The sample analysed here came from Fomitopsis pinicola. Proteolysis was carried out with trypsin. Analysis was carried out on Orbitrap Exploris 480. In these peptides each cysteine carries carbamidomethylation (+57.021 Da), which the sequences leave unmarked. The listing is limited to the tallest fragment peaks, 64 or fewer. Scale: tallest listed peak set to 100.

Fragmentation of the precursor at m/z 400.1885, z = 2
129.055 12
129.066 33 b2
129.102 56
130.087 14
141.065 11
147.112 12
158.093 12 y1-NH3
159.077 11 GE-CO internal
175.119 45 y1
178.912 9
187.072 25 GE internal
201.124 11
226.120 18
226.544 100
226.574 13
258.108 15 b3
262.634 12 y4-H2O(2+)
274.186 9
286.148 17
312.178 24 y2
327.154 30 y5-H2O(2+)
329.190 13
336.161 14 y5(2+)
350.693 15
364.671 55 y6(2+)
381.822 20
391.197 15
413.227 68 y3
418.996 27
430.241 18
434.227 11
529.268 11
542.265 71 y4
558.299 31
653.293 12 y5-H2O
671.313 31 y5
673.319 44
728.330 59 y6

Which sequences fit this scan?
AGEETHR
Estimated probability: 99%